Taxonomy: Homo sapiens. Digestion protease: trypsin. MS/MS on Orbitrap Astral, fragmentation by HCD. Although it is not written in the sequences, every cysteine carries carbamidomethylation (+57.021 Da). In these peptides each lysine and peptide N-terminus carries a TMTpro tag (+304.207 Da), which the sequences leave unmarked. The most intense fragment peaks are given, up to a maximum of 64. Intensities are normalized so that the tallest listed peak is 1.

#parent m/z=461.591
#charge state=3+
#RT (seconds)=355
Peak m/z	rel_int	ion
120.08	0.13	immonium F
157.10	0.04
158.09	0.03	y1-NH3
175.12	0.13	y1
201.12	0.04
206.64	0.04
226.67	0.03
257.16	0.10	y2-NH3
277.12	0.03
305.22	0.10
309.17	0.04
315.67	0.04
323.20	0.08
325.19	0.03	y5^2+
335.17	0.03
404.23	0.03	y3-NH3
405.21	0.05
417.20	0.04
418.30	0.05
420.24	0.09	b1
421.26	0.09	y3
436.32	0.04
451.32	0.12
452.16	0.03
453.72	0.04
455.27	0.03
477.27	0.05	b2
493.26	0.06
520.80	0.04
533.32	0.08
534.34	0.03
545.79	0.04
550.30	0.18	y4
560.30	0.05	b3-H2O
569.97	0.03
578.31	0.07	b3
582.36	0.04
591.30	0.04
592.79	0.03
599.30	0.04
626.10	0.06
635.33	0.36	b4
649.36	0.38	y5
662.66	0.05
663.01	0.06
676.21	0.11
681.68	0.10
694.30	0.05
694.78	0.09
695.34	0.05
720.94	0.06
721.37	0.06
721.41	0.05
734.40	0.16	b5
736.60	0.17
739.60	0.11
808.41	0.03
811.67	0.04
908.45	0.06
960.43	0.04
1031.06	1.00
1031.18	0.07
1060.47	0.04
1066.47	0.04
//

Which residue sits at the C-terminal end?
Residue: arginine (R).

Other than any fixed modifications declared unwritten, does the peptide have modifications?
None to report.

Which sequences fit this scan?
DGTGVVEFVR - secure

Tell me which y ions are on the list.
y1, y3, y4 and y5.